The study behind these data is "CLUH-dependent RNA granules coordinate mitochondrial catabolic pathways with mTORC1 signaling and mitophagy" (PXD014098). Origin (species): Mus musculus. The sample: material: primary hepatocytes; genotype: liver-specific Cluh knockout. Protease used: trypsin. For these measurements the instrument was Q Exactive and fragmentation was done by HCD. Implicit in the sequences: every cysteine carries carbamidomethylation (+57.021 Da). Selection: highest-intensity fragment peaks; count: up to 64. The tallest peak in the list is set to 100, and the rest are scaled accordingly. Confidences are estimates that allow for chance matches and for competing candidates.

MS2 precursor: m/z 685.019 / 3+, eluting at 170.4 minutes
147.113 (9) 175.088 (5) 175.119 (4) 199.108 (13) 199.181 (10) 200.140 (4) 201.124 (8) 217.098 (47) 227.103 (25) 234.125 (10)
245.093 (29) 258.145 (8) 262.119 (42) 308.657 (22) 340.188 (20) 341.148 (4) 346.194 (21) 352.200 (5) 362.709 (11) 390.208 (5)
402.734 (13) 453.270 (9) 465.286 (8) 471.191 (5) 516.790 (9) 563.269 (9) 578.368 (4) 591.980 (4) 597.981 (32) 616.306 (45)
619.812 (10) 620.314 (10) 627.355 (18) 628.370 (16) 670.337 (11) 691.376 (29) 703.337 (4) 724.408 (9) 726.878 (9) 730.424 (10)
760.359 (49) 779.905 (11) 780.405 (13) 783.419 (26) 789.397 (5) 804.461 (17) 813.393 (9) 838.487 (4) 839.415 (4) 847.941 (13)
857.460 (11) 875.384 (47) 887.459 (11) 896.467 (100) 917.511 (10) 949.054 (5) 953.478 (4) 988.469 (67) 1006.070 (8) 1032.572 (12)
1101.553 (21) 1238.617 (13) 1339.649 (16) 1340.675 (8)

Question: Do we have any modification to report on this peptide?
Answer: No reportable modification.

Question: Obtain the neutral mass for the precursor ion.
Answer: Computed: 2052.035 Da. Method: (m/z − 1.00728) × 3.

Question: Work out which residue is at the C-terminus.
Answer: Arginine, i.e. R.

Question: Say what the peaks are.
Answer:
896.467: y16^2
988.469: y9
760.359: y7
875.384: y8
616.306: y5
262.119: b2
597.981: y16^3
245.093: b2-NH3
691.376: int. PELITH
783.419: y14^2
227.103: int. PE
308.657: y5^2
1101.553: y10
340.188: int. PEL
1339.649: y12
199.108: int. PE-CO
1238.617: y11
847.941: y15^2
887.459: y16-H2O^2
670.337: y12^2
620.314: y11^2 M+1
234.125: a2
619.812: y11^2
726.878: y13^2
453.270: int. PELI
352.200: int. ITH
471.191: b4-NH3
390.208: y3
341.148: int. NPE
175.119: y1
703.337: y6
953.478: y17^2

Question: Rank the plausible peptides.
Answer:
* FNPELITHILDGSPENTR | confident